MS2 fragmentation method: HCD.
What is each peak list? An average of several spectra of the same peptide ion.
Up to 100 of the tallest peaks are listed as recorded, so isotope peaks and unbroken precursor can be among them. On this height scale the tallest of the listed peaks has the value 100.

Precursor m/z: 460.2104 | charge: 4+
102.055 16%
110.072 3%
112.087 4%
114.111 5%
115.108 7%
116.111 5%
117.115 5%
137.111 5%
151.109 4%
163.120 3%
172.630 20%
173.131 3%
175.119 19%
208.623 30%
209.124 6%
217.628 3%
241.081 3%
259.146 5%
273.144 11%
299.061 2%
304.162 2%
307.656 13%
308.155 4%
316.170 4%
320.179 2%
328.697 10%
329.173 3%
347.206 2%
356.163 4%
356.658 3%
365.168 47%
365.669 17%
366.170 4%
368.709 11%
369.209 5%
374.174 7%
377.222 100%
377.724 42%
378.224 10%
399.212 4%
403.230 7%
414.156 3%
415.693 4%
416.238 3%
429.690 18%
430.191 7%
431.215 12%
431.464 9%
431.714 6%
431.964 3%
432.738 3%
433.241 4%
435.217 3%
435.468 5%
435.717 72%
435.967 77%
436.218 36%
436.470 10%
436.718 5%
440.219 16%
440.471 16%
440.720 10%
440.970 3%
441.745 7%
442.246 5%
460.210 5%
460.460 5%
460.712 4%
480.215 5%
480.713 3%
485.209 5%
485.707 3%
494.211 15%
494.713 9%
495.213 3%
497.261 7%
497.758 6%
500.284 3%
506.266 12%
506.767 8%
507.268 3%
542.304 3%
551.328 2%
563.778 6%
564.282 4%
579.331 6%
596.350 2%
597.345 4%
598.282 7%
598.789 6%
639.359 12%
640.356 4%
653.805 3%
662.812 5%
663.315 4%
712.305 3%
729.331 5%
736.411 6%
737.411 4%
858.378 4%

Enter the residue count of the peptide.
13 residues.

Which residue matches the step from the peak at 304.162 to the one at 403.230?
The spacing comes out at 99.068. That corresponds to valine (V), residue mass 99.068.

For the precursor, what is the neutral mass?
1836.812 Da, obtained as 4 × (m/z − 1.00728).

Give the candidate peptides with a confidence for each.
(itraq4)-RDES(ph)DEEPPRVER (prob. 99%)

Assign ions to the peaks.
377.222	y6^2+
435.967	parent-98^4+ 13C
435.717	parent-98^4+
365.168	b5-98^2+
377.724	y6^2+ 13C
436.218	parent-98^4+ 13C2
208.623	b2^2+
175.119	y1
429.690	b6-98^2+
365.669	b5-98^2+ 13C
102.055	Imm-E
494.211	b7-98^2+
307.656	b4-98^2+
639.359	y5-17
506.266	y8^2+
368.709	y6-17^2+
273.144	b3^2+
328.697	y5^2+
436.470	parent-98^4+ 13C3
378.224	y6^2+ 13C2
494.713	b7-98^2+ 13C
506.767	y8^2+ 13C
497.261	y8-18^2+
403.230	y3
430.191	b6-98^2+ 13C
441.745	y7^2+
115.108	reporter ion
563.778	y9^2+
209.124	b2^2+ 13C
579.331	internal PPRVE
736.411	y6-17
497.758	y8-18^2+ 13C
117.115	reporter ion
116.111	reporter ion
460.460	parent^4+ 13C
114.111	reporter ion
369.209	y6-17^2+ 13C
662.812	y11-98^2+
729.331	b5-98
460.210	parent^4+
442.246	y7^2+ 13C
640.356	y5-17 13C
112.087	Imm-R-17
663.315	y11-98^2+ 13C
399.212	b2-17
151.109	b1^2+
858.378	b6-98
308.155	b4-98^2+ 13C
366.170	b5-98^2+ 13C2
737.411	y6-17 13C
564.282	y9^2+ 13C
460.712	parent^4+ 13C2
416.238	b2
432.738	y7-18^2+
507.268	y8^2+ 13C2
495.213	b7-98^2+ 13C2
414.156	b5^2+
542.304	y4-17
320.179	y5-17^2+
304.162	y2

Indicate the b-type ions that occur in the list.
b1, b2, b3 and b5.

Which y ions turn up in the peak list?
y1, y2, y3, y5, y6, y7, y8 and y9.

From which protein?
Uncharacterized protein KIAA1671 (Kiaa1671, Q8BRV5), residues 202 to 214.

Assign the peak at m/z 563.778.
What appears at m/z 563.778 is y9^2+, namely the last 9 residues (DEEPPRVER), charge 2+.